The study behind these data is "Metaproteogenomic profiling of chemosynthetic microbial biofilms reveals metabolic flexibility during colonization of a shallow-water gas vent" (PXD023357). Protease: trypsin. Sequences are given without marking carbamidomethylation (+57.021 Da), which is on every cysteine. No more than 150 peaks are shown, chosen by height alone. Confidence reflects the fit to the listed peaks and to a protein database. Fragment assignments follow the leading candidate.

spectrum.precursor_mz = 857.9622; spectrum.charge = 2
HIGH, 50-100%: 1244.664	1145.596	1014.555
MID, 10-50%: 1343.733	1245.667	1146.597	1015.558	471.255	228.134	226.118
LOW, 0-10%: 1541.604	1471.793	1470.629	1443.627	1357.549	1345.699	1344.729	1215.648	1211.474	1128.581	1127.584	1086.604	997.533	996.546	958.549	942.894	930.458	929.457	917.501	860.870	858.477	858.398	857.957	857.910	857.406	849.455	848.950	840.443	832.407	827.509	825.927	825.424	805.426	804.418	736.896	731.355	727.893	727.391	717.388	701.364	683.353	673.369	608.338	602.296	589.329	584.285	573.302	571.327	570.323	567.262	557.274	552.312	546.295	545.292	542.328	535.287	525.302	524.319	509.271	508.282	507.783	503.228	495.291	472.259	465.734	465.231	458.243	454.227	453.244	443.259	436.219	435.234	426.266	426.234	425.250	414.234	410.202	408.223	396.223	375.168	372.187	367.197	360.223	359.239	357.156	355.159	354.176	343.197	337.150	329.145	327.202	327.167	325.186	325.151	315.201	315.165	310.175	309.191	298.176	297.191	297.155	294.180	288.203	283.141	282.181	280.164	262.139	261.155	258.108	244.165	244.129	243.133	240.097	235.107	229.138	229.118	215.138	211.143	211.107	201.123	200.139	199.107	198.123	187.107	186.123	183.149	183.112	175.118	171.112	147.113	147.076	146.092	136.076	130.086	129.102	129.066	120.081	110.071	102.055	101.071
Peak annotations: y1 (175.118), y2 (288.203), y3 (359.239), y5 (589.329), y6 (717.388), y7 (804.418), y8 (917.501), y9 (1014.555), y9 2+ (507.783), y10 (1145.596), y10 2+ (573.302), y11 (1244.664), y12 (1343.733), y13 (1471.793), b3 (244.129), b4 (372.187), b5 (471.255), b6 (570.323), b7 (701.364), y9-H2O (996.546), y9-NH3 (997.533), y10-H2O (1127.584), y13-H2O 2+ (727.391), b3-H2O (226.118), b4-H2O (354.176), b4-NH3 (355.159), b5-H2O (453.244), b5-NH3 (454.227), b6-H2O (552.312), b7-H2O (683.353), a5 (443.259), a6 (542.328), a7 (673.369), parent-H2O 2+ (848.950), parent 2+ (857.957), internal IS-H2O (183.112), internal PI-CO (183.149), internal SV (187.107), internal VQ-CO (200.139), internal IS (201.123), internal PI (211.143), internal VQ (228.134), internal PIS-H2O (280.164), internal SVQ-H2O (297.155), internal PIS (298.176), internal SVQ (315.165), internal VQV (327.202), internal SVQV (414.234), internal PISQ (426.234), internal QVVM (458.243), immonium Q (101.071), immonium E (102.055), internal VQ 13C (229.138), b5 13C (472.259), y9 2+ 13C (508.282), b6 13C (571.327), y13-H2O 2+ 13C (727.893), y7 13C (805.426), parent-H2O 2+ 13C (849.455), y9 13C (1015.558), y10-H2O 13C (1128.581), y10 13C (1146.597), y11 13C (1245.667), y12 13C (1344.729)
Peptide matches:
#1 GSVQVVMPISQTEALR [0.99]
Modifications: none
Matched intensity: 74%
Cleavages seen: 12 of 15
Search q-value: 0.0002
Measured neutral mass: 1713.910 Da